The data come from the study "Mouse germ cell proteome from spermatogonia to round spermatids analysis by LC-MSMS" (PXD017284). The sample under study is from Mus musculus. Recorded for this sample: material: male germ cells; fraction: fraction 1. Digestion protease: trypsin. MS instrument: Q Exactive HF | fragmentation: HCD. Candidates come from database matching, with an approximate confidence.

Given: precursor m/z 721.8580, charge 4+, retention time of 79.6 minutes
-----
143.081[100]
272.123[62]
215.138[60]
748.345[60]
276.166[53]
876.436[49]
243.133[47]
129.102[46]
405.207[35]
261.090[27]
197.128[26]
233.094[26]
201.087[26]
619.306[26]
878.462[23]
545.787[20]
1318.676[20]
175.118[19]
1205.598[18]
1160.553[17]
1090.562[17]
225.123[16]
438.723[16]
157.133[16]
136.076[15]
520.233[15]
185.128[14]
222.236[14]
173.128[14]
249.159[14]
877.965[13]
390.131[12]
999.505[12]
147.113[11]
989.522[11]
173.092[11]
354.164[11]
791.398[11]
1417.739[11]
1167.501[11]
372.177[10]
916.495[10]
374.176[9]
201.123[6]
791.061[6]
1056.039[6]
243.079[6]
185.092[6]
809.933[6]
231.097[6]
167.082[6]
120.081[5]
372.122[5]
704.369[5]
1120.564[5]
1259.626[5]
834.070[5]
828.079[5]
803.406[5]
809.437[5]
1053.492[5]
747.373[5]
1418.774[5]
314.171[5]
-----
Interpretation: AAELEMELNEHSLVIDTLKEVDETR
Conf.: 0.99
Elemental formula: C122H202N32O46S | Calculated mass: 2883.4172 Da | Intensity explained: 82% | Bond coverage: 21 of 24 | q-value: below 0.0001 | Source protein: Prefoldin subunit 2 (Pfdn2, O70591) | Taxon: Mus musculus
Peak assignments: y1 (175.118); y2 (276.166); y3 (405.207); y4 (520.233); y5 (619.306); y6 (748.345); y7 (876.436); y7++ (438.723); y8 (989.522); y9 (1090.562); y9++ (545.787); y10 (1205.598); y11 (1318.676); y12 (1417.739); y14++ (809.437); y15++ (877.965); y17++ (999.505); y18++ (1056.039); y18+++ (704.369); y19++ (1120.564); y19+++ (747.373); y20+++ (791.061); y21+++ (834.070); b2 (143.081); b3 (272.123); internal AE-CO (173.092); internal SL-CO (173.128); internal TL-H2O (197.128); internal AE (201.087); internal SL (201.123); internal TL (215.138); internal EL-H2O (225.123); internal ET (231.097); internal EM-CO (233.094); internal EM-H2O (243.079); internal EL (243.133); internal EM (261.090); internal AEL (314.171); internal ELE-H2O (354.164); internal EME-H2O (372.122); internal ELE (372.177); internal LEM (374.176); internal EME (390.131); y20+++ isotope (791.398); y14++ isotope (809.933); y15++ isotope (878.462)